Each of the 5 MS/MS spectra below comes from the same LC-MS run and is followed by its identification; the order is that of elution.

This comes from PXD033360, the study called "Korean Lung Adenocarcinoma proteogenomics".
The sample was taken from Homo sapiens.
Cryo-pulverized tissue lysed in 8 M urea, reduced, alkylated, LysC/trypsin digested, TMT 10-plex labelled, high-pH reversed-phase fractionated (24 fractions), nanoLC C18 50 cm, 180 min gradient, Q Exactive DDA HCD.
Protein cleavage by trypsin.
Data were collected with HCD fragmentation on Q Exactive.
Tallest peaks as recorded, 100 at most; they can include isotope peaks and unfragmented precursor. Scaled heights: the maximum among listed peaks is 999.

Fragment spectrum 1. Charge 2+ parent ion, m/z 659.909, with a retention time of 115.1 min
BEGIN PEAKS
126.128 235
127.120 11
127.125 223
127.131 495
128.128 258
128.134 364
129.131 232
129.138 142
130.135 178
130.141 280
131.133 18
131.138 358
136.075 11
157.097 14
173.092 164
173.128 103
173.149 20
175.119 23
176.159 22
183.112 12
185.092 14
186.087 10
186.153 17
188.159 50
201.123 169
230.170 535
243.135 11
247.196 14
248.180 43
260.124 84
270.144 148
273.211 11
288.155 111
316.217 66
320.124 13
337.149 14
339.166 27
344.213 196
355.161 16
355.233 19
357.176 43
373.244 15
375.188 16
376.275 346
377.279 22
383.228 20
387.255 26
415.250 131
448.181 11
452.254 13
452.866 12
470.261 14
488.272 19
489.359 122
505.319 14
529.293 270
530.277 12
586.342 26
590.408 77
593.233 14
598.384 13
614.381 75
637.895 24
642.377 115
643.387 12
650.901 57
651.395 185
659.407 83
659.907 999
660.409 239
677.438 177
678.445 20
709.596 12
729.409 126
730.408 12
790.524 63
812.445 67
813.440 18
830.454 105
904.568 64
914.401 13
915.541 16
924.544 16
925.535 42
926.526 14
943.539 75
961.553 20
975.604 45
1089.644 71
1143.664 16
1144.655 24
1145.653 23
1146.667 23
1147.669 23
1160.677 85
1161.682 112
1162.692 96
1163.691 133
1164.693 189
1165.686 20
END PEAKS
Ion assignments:
y1 +K(+229.16): 376.275
y2 +I: 489.359
y3 +T: 590.408
y4 +S: 677.438
y5 +L: 790.524
y6 +N: 904.568
y7 +A: 975.604
b1 +(+229.16)-N: 344.213
b2 +A: 415.250
b3 +N: 529.293
b4 +L: 642.377
b5 +S: 729.409
b6 +T: 830.454
b7 +I: 943.539
b6-H2O: 812.445
b7-H2O: 925.535
a1: 316.217
a2: 387.255
a4: 614.381
a7: 915.541
precursor-H2O(2+): 650.901
precursor-NH3(2+): 651.395
precursor(2+): 659.907
LS-CO internal: 173.128
LS-H2O internal: 183.112
AN internal: 186.087
LS internal: 201.123
intact tag: 230.170
reporter: 126.128
reporter: 127.120
reporter: 127.125
reporter: 127.131
reporter: 128.128
reporter: 128.134
reporter: 129.131
reporter: 129.138
reporter: 130.135
reporter: 130.141
reporter: 131.133
reporter: 131.138
y1 M+1: 377.279
precursor(2+) M+1: 660.409
y4 M+1: 678.445
b5 M+1: 730.408
Best match: (+229.16)-NANLSTIK(+229.16)
Certainty: firm
Formula: C52[13C]8H105N13[15N]2O17 | Theoretical neutral mass: 1317.8022 Da | Explained intensity: 78% | Bond coverage: 7 of 7 | Protein's organism: Homo sapiens | Order not fixed by the main ion series: none

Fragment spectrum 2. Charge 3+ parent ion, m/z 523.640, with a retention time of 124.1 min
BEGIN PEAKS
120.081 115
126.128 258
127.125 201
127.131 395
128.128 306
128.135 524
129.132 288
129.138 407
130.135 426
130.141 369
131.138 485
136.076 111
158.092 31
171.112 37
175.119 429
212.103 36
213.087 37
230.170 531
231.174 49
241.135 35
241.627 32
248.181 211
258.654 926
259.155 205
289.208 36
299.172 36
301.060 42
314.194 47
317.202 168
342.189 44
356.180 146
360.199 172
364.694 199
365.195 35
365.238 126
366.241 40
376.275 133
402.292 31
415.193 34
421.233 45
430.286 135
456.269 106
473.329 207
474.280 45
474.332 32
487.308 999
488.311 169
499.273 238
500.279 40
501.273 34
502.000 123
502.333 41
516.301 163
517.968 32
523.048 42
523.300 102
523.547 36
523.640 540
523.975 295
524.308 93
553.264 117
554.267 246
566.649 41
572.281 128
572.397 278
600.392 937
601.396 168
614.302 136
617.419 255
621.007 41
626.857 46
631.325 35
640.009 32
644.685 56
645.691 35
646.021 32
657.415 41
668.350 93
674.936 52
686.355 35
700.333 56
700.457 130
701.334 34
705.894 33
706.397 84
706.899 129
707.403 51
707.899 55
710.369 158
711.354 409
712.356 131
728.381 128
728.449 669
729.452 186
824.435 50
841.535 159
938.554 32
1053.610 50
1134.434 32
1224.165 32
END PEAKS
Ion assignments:
y1 +R: 175.119
y4 +GQR: 516.301
y4(2+): 258.654
y5 +D: 631.325
y6 +P: 728.381
y6(2+): 364.694
y7(2+) +L: 421.233
y11(2+): 626.857
b1 +(+229.16)-S: 317.202
b2 +L: 430.286
b3 +G: 487.308
b4 +L: 600.392
b5 +Q: 728.449
b6 +L: 841.535
b8 +PD: 1053.610
y1-NH3: 158.092
y2-NH3: 314.194
y4-NH3: 499.273
y5-NH3: 614.302
y6-H2O: 710.369
y6-NH3: 711.354
y6-NH3(2+): 356.180
y7-NH3: 824.435
a1: 289.208
a2: 402.292
a4: 572.397
a5: 700.457
precursor-NH3(3+): 517.968
precursor(3+): 523.640
LG internal: 171.112
PD internal: 213.087
GLQ internal: 299.172
GQR internal: 342.189
PDGQR internal: 554.267
intact tag: 230.170
reporter: 126.128
reporter: 127.125
reporter: 127.131
reporter: 128.128
reporter: 128.135
reporter: 129.132
reporter: 129.138
reporter: 130.135
reporter: 130.141
reporter: 131.138
intact tag M+1: 231.174
y4(2+) M+1: 259.155
y6(2+) M+1: 365.195
b3 M+1: 488.311
y4-NH3 M+1: 500.279
precursor(3+) M+1: 523.975
precursor(3+) M+2: 524.308
b4 M+1: 601.396
y6-NH3 M+1: 712.356
b5 M+1: 729.452
Best match: (+229.16)-SLGLQLPDGQRR
Certainty: firm
Formula: C64[13C]4H118N21[15N]O20 | Theoretical neutral mass: 1567.8997 Da | Explained intensity: 80% | Bond coverage: 9 of 11 | Protein's organism: Homo sapiens | Order not fixed by the main ion series: G9-R11

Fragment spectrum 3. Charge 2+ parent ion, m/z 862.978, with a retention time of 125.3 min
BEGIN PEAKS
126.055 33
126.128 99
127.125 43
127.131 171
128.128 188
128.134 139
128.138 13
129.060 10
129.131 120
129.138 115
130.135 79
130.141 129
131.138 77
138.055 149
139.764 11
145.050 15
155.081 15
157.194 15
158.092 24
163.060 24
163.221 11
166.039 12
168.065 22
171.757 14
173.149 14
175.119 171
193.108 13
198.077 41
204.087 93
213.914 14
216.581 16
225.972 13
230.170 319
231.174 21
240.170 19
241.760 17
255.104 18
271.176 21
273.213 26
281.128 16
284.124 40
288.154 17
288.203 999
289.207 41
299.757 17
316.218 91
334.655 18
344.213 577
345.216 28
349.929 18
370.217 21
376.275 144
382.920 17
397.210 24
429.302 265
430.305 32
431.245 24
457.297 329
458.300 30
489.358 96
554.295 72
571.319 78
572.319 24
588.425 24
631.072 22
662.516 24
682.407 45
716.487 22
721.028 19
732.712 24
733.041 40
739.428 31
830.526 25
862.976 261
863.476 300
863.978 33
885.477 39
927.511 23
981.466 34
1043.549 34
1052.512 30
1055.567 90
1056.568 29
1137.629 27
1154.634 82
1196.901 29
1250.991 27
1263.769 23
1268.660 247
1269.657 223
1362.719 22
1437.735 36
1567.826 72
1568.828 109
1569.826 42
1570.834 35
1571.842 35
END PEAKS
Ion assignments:
y1 +R: 175.119
y2 +L: 288.203
y5 +PAD: 571.319
y8 +SQV: 885.477
y10 +GT: 1043.549
y12 +PQ: 1268.660
b1 +(+229.16)-N: 344.213
b2 +L: 457.297
b4 +PQ: 682.407
b5 +G: 739.428
b7 +TS: 927.511
b8 +Q: 1055.567
b9 +V: 1154.634
y1-NH3: 158.092
y2-NH3: 271.176
y5-NH3: 554.295
a1: 316.218
a2: 429.302
precursor(2+): 862.976
PAD internal: 284.124
PADL internal: 397.210
intact tag: 230.170
reporter: 126.128
reporter: 127.125
reporter: 127.131
reporter: 128.128
reporter: 128.134
reporter: 128.138
reporter: 129.131
reporter: 129.138
reporter: 130.135
reporter: 130.141
reporter: 131.138
intact tag M+1: 231.174
y2 M+1: 289.207
b1 M+1: 345.216
a2 M+1: 430.305
b2 M+1: 458.300
y5 M+1: 572.319
precursor(2+) M+1: 863.476
precursor(2+) M+2: 863.978
b8 M+1: 1056.568
y12 M+1: 1269.657
Best match: (+229.16)-NLPQGTSQVPADLR
Certainty: firm
Formula: C71[13C]4H126N21[15N]O24 | Theoretical neutral mass: 1723.9420 Da | Explained intensity: 77% | Bond coverage: 10 of 13 | Protein's organism: Homo sapiens | Order not fixed by the main ion series: P3-Q4, P10-D12

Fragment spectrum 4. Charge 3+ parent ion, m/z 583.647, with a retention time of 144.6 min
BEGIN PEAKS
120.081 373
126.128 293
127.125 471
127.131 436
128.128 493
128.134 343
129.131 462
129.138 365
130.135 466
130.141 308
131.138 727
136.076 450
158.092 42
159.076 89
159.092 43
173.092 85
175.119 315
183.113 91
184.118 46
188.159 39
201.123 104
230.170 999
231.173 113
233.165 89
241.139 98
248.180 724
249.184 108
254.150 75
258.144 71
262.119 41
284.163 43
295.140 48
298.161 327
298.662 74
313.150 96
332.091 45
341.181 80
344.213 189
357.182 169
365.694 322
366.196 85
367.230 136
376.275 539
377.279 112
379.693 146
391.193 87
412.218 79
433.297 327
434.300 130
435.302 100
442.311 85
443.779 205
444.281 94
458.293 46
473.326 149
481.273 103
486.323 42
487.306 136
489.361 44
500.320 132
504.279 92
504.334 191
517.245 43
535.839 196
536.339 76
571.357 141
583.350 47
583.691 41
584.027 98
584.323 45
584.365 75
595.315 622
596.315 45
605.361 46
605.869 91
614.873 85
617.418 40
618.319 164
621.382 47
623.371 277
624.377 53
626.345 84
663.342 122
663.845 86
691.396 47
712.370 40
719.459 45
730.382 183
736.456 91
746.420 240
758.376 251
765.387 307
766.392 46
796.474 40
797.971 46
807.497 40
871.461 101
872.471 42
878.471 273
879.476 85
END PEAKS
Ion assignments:
y1 +R: 175.119
y3 +SE: 391.193
y4 +L: 504.279
y5 +N: 618.319
y6 +F: 765.387
y7 +L: 878.471
y11(2+): 663.342
b1 +(+229.16)-H: 367.230
b3 +GG: 481.273
b3(2+): 241.139
b4 +N: 595.315
b4(2+): 298.161
b5 +Y: 758.376
b5(2+): 379.693
b6 +L: 871.461
y1-NH3: 158.092
a5: 730.382
imm. F: 120.081
imm. Y: 136.076
intact tag: 230.170
reporter: 126.128
reporter: 127.125
reporter: 127.131
reporter: 128.128
reporter: 128.134
reporter: 129.131
reporter: 129.138
reporter: 130.135
reporter: 130.141
reporter: 131.138
intact tag M+1: 231.173
b4(2+) M+1: 298.662
b4 M+1: 596.315
y11(2+) M+1: 663.845
y6 M+1: 766.392
b6 M+1: 872.471
y7 M+1: 879.476
Best match: (+229.16)-HGGNYLLFNLSER
Certainty: firm
Formula: C76[13C]4H122N21[15N]O22 | Theoretical neutral mass: 1747.9209 Da | Explained intensity: 58% | Bond coverage: 11 of 12 | Protein's organism: Homo sapiens | Order not fixed by the main ion series: S11-E12

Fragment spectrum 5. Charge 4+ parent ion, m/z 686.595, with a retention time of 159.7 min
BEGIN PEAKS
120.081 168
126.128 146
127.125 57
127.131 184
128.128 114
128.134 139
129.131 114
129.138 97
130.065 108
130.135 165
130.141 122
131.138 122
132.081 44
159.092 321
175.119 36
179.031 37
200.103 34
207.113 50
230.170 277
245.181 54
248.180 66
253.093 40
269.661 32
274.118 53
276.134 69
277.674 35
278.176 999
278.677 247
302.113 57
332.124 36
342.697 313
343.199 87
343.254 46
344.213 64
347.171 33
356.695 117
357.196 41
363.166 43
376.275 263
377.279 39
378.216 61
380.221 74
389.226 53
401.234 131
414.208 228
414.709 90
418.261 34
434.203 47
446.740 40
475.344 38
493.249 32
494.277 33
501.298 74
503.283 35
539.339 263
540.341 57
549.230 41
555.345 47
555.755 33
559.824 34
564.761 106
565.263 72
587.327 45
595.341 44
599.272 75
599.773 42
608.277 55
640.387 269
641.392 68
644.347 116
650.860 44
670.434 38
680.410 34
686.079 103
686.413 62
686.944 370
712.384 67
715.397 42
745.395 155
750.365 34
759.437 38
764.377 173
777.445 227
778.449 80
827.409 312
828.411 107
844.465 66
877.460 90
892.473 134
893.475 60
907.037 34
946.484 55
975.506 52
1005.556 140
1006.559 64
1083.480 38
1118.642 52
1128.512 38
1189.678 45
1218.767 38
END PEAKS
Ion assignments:
y1 +K(+229.16): 376.275
y2 +Y: 539.339
y3 +T: 640.387
y4 +H: 777.445
y4(2+): 389.226
y5 +D: 892.473
y5(2+): 446.740
y6 +L: 1005.556
y6(2+): 503.283
y7 +I: 1118.642
y7(2+): 559.824
y8 +A: 1189.678
y8(2+): 595.341
b1 +(+229.16)-N: 344.213
b2 +G: 401.234
y4-H2O: 759.437
y4-H2O(2+): 380.221
y6-H2O(2+): 494.277
y9-NH3(2+): 650.860
b5-CH4SO: 712.384
b6-CH4SO: 827.409
b8-CH4SO: 1128.512
FQA internal: 347.171
SFQ internal: 363.166
SFQA internal: 434.203
imm. F: 120.081
imm. W: 159.092
intact tag: 230.170
reporter: 126.128
reporter: 127.125
reporter: 127.131
reporter: 128.128
reporter: 128.134
reporter: 129.131
reporter: 129.138
reporter: 130.135
reporter: 130.141
reporter: 131.138
y1 M+1: 377.279
y2 M+1: 540.341
y3 M+1: 641.392
y4 M+1: 778.449
b6-CH4SO M+1: 828.411
y5 M+1: 893.475
y6 M+1: 1006.559
Best match: (+229.16)-NGM(+15.99)VEDWDSFQAILDHTYK(+229.16)
Certainty: good
Formula: C117[13C]8H185N27[15N]2O38S | Theoretical neutral mass: 2742.3365 Da | Explained intensity: 49% | Bond coverage: 10 of 18 | Protein's organism: Homo sapiens | Order not fixed by the main ion series: M3-Q11